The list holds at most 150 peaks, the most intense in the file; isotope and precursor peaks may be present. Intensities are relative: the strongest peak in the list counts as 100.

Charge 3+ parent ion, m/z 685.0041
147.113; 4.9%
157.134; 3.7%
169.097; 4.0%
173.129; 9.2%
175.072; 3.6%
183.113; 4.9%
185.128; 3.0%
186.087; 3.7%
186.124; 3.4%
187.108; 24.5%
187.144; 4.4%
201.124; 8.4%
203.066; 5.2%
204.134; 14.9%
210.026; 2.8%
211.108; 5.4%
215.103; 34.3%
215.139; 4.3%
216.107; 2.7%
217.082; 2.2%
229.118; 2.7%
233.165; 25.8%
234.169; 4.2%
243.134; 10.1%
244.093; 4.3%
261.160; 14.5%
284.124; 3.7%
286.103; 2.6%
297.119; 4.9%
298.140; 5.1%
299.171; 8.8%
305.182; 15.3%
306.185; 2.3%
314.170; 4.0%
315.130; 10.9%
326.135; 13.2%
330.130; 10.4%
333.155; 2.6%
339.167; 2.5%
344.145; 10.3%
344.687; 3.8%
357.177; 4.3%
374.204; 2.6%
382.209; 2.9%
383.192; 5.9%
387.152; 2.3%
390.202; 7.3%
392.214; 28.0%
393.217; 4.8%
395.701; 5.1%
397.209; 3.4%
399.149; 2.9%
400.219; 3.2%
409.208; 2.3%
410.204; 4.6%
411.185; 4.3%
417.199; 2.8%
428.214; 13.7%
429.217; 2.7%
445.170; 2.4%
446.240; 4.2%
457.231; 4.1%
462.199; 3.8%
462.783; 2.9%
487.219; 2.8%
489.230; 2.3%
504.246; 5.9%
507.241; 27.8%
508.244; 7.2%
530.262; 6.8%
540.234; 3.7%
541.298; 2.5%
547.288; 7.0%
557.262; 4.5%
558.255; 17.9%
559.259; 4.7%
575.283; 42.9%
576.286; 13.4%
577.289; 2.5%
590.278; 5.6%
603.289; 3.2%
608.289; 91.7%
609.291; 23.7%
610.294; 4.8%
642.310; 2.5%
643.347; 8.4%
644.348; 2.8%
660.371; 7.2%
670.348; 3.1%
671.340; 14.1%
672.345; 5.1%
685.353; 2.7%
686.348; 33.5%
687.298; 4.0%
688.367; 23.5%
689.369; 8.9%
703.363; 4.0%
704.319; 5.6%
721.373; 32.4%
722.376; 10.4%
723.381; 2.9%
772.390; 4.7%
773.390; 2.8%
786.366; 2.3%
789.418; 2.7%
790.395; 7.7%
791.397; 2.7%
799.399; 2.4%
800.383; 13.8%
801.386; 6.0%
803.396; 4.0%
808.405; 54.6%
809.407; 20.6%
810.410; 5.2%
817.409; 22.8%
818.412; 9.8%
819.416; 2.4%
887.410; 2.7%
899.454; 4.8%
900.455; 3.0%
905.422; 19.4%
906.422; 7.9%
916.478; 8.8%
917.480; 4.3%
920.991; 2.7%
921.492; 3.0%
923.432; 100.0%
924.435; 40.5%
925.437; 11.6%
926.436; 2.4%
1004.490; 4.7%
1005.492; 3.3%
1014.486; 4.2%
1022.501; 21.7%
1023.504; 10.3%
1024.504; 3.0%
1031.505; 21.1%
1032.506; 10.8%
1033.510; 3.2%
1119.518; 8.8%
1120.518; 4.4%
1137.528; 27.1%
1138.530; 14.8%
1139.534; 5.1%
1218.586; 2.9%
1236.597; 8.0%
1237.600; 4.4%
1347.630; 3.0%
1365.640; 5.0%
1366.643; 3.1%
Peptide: FLENAIEVDVDSLTDSTGK
Probability correct: 99%
Modifications: none
Theoretical neutral mass: 2051.9899 Da
Error: +0.3 ppm
Backbone bonds with an ion: 17 of 18
Residues the ladder does not order: F1-L2
Labelled peaks:
147.11  y1
204.13  y2
305.18  y3
392.21  y4
507.24  y5
608.29  y6
721.37  y7
808.41  y8
923.43  y9
1022.50  y10
1137.53  y11
1236.60  y12
1365.64  y13
261.16  b2
390.20  b3
504.25  b4
575.28  b5
688.37  b6
817.41  b7
916.48  b8
1031.51  b9
186.12  y2-H2O
187.11  y2-NH3
374.20  y4-H2O
489.23  y5-H2O
590.28  y6-H2O
703.36  y7-H2O
790.40  y8-H2O
395.70  y8-H2O 2+
905.42  y9-H2O
1004.49  y10-H2O
1119.52  y11-H2O
1218.59  y12-H2O
1347.63  y13-H2O
487.22  b4-NH3
558.26  b5-NH3
671.34  b6-NH3
799.40  b7-H2O
800.38  b7-NH3
899.45  b8-NH3
1014.49  b9-NH3
233.17  a2
547.29  a5
660.37  a6
789.42  a7
157.13  int AI-CO
173.13  int SL-CO
175.07  int DS-CO
183.11  int SL-H2O
185.13  int AI
186.09  int NA
187.14  int LT-CO
201.12  int SL
203.07  int DS
211.11  int EV-H2O
215.10  int VD
215.14  int LT
217.08  int TD
229.12  int EV
243.13  int LE
244.09  int EN
297.12  int ENA-H2O
299.17  int NAI
314.17  int AIE
315.13  int ENA
326.14  int EVD-H2O
330.13  int DVD
339.17  int LEN-H2O
344.15  int EVD
357.18  int LEN
417.20  int DSLT
428.21  int LENA
457.23  int IEVD
216.11  int VD isotope
234.17  a2 isotope
306.19  y3 isotope
393.22  y4 isotope
429.22  int LENA isotope
508.24  y5 isotope
559.26  b5-NH3 isotope
576.29  b5 isotope
577.29  b5 2nd isotope
609.29  y6 isotope
610.29  y6 2nd isotope
672.35  b6-NH3 isotope
689.37  b6 isotope
722.38  y7 isotope
723.38  y7 2nd isotope
791.40  y8-H2O isotope
801.39  b7-NH3 isotope
809.41  y8 isotope
810.41  y8 2nd isotope
818.41  b7 isotope
819.42  b7 2nd isotope
900.46  b8-NH3 isotope
906.42  y9-H2O isotope
917.48  b8 isotope
924.44  y9 isotope
925.44  y9 2nd isotope
926.44  y9 3rd isotope
1005.49  y10-H2O isotope
1023.50  y10 isotope
1024.50  y10 2nd isotope
1032.51  b9 isotope
1033.51  b9 2nd isotope
1120.52  y11-H2O isotope
1138.53  y11 isotope
1139.53  y11 2nd isotope
1237.60  y12 isotope
1366.64  y13 isotope

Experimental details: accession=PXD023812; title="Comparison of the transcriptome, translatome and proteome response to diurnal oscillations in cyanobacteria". Sample: Synechocystis sp. PCC 6803 substr. GT-I. Conditions of this sample: strain: PCC 6803 substrain GT-I; material: cells; medium: BG-11; setting: turbidostat photobioreactor, artificial day-night light regime, 7% CO2. Protein cleavage by trypsin. Acquired on Q Exactive HF with HCD.